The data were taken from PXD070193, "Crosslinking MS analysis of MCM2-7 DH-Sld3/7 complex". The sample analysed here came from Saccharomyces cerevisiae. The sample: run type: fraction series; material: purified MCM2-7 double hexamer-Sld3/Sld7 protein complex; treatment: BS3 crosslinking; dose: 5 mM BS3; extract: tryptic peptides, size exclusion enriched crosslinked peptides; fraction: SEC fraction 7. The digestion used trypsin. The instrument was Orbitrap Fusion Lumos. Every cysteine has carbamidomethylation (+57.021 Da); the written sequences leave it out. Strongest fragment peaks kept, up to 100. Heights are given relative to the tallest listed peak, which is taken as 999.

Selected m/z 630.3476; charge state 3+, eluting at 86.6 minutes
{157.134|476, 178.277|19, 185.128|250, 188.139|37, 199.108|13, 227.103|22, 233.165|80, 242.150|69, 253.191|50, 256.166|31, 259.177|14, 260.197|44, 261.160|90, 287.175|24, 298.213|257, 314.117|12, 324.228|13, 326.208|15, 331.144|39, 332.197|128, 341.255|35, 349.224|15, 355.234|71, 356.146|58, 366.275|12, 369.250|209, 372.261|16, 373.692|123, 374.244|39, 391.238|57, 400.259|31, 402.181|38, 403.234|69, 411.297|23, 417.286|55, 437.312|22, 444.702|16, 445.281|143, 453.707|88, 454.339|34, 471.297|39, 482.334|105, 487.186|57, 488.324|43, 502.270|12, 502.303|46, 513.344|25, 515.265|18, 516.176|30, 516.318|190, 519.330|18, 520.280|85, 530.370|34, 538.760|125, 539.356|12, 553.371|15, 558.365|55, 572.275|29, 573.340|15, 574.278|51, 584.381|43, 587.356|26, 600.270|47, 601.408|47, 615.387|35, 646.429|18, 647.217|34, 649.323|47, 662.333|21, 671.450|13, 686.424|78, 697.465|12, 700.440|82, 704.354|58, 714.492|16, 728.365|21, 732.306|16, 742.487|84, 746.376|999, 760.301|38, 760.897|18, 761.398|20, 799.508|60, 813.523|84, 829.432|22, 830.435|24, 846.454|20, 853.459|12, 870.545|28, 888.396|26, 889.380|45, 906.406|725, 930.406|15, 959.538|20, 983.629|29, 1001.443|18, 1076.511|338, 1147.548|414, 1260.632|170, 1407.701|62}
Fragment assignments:
746.376  y6
906.406  y7
157.134  a2
1147.548  y9
1076.511  y8
298.213  b3
185.128  b2
369.250  b4
1260.632  y10
445.281  LALF internal
332.197  ALF internal
538.760  y8^2
373.692  y6^2
482.334  b5
261.160  LF internal
453.707  y7^2
520.280  y4
742.487  b7
813.523  b8
233.165  LF-28 internal
355.234  LAK[Acetyl] internal
242.150  AK[Acetyl] internal
1407.701  y11
356.146  PEE internal
704.354  y11^2
391.238  y3
487.186  PEEM internal
574.278  y9^2
600.270  PEEML internal
649.323  y5
502.303  FLAK[Acetyl] internal
889.380  y7-17
260.197  y2
331.144  K[Acetyl]C internal
374.244  LFL internal
402.181  AK[Acetyl]C internal
341.255  a4
454.339  a5
516.176  CPEE internal
983.629  b9
888.396  y7-18
411.297  ILAL internal
227.103  PE internal
728.365  y6-18
761.398  y12^2 isotope
760.897  y12^2
515.265  LAK[Acetyl]C internal
444.702  y7-18^2
714.492  a7
199.108  PE-28 internal
502.270  y4-18
Peptide: AILALFLAK[Acetyl]CPEEMLK, 0.90
Mods: acetylation on K9
Mass error: +0.4 ppm
Protein: DNA replication licensing factor MCM2 (MCM2, P29469)
Location: 254-269
Order taken from the database: A1-I2, L15-K16